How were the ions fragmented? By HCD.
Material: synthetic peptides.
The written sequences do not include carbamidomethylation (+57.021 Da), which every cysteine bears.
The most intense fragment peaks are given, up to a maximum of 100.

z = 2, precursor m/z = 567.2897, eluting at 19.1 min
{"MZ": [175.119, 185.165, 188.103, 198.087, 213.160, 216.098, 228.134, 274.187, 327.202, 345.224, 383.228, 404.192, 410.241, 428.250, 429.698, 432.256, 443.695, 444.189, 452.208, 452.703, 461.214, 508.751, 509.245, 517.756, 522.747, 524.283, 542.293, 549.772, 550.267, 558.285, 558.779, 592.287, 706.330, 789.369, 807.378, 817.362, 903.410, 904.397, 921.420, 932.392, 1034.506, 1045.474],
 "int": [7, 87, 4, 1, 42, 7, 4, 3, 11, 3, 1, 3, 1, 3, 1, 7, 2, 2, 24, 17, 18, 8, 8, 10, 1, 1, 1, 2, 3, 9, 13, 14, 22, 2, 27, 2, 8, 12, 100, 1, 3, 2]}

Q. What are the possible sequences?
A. VINTNCSAVR
Confidence: 99%
Close rivals: none

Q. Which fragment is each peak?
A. 921.42 is y8, 185.17 is a2, 213.16 is b2, 807.38 is y7, 452.21 is y8-H2O 2+, 706.33 is y6, 461.21 is y8 2+, 452.70 is y8-NH3 2+, 592.29 is y5, 558.78 is precursor-NH3 2+, 904.40 is y8-NH3, 327.20 is b3, 517.76 is y9 2+, 558.29 is precursor-H2O 2+, 508.75 is y9-H2O 2+, 903.41 is y8-H2O, 509.25 is y9-NH3 2+, 432.26 is y4, 175.12 is y1, 216.10 is internal-NT, 228.13 is internal-IN, 188.10 is internal-NT-CO, 1034.51 is y9, 274.19 is y2, 404.19 is y7 2+, 428.25 is b4, 345.22 is y3, 542.29 is b5, 410.24 is b4-H2O, 198.09 is internal-NT-H2O, 524.28 is b5-H2O

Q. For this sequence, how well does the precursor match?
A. The calculated value is m/z 567.2902, and the resulting error is -0.9 ppm.